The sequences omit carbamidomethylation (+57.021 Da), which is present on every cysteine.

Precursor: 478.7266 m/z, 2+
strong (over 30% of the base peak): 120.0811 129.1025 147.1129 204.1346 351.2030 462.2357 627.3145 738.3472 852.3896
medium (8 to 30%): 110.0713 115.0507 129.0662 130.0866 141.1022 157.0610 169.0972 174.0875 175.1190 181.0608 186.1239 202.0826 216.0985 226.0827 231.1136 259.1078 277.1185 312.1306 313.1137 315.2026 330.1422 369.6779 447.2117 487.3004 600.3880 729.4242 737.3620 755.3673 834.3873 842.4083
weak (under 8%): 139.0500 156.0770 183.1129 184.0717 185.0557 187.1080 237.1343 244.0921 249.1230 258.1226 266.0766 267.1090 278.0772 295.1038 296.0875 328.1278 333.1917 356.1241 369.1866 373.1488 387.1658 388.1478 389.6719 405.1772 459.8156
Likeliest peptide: NSQFEFGK, 99%
Chemical formula: C43H61N11O14; Monoisotopic mass: 955.4399 Da; Error: -1.4 ppm; Bonds covered: 6 of 7; Protein: Growth/differentiation factor 9 (GDF9, O60383); Protein positions: 200-207; Protein's organism: Homo sapiens; Order not shown by the fragments: F4-E5
Fragment annotation: 120.0811 imm F | 129.1025 y1-H2O | 130.0866 y1-NH3 | 147.1129 y1 | 174.0875 a2 | 184.0717 b2-H2O | 185.0557 b2-NH3 | 186.1239 y2-H2O | 187.1080 y2-NH3 | 202.0826 b2 | 204.1346 y2 | 216.0985 int SQ | 249.1230 int FE-CO | 259.1078 int FE-H2O | 277.1185 int FE | 312.1306 b3-H2O | 313.1137 b3-NH3 | 330.1422 b3 | 333.1917 y3-H2O | 351.2030 y3 | 369.1866 y6-H2O 2+ | 369.6779 y6-NH3 2+ | 387.1658 int QFE-H2O | 405.1772 int QFE | 462.2357 y4-H2O | 627.3145 y5 | 737.3620 y6-H2O | 738.3472 y6-NH3 | 755.3673 y6 | 842.4083 y7

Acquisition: The specimen is from Homo sapiens. MS2 fragmentation method: HCD.